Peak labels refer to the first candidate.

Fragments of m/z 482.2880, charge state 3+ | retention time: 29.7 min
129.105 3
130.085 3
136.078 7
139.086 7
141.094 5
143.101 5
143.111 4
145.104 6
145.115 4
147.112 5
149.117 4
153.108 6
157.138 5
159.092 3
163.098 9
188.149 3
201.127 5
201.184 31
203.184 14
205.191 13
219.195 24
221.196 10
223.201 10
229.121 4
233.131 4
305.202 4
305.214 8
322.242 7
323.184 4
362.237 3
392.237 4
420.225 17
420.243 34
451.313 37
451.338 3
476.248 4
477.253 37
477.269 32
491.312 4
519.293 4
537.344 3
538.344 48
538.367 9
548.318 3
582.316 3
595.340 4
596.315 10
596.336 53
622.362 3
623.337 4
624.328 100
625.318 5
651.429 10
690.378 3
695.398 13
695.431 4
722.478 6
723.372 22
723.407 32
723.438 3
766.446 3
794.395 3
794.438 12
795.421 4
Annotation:
305.214 → cleaved tag
420.243 → b1+
451.313 → y1+
477.253 → b2+
538.344 → y2+
596.336 → a3+
624.328 → b3+
651.429 → y3+
695.398 → a4+
722.478 → y4+
723.407 → b4+
794.438 → b5+
Plausible peptides:
1) [+304.2054]-DGFVALSK[+304.2054]	99%
Modifications: an iTRAQ 8-plex tag on the N-terminus and an iTRAQ 8-plex tag on K8
Matched intensity: 51%
Bonds covered: 7 of 7
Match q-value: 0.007
Protein match: ATP-dependent RNA helicase (DDX1, A0ABI7X6H9)
Species: Felis catus
Residues whose order the peaks leave open: none

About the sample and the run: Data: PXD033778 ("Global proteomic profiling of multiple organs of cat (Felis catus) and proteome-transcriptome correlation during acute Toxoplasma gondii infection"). The sample originates from Felis catus. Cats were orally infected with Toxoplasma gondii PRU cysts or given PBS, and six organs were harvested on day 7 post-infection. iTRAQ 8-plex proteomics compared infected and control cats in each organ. Enzyme used for proteolysis: trypsin. The peptides were measured on TripleTOF 5600.